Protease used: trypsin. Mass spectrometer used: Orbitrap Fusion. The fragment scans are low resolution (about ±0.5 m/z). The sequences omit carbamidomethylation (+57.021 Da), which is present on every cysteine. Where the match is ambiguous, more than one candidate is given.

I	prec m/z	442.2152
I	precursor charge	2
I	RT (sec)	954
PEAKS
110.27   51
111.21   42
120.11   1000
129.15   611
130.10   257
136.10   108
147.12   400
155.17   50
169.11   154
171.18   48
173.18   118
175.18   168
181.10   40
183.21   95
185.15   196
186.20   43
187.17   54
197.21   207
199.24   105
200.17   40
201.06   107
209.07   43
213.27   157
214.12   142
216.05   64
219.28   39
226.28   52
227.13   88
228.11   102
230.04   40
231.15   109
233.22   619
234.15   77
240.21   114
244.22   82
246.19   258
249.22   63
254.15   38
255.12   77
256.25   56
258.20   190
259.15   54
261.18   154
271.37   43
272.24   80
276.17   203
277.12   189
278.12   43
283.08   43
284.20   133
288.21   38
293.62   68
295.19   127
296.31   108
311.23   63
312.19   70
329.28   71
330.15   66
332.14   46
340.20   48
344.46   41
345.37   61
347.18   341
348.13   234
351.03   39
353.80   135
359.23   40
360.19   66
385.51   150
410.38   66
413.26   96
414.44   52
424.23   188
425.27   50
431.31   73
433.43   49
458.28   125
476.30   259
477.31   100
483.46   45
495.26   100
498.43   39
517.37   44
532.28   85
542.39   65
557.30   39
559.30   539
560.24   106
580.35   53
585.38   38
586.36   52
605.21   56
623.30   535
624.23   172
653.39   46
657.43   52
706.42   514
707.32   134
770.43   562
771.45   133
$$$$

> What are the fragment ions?
y1 at 147.12 | y2 at 276.17 | y3 at 347.18 | y4 at 476.30 | y5 at 623.30 | y6 at 770.43 | b2 at 261.18 | y1-H2O at 129.15 | y2-H2O at 258.20 | y4-H2O at 458.28 | a2 at 233.22 | Imm-F at 120.11 | y4 13C at 477.31 | y5 13C at 624.23 | y6 13C at 771.45

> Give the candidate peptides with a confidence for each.
LFM(ox)EAEK (99%)

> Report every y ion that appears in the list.
y1, y2, y3, y4, y5 and y6.

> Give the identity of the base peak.
The peak at m/z 120.11 is assigned to Imm-F, which represents the immonium ion of phenylalanine.

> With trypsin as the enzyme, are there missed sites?
No missed sites.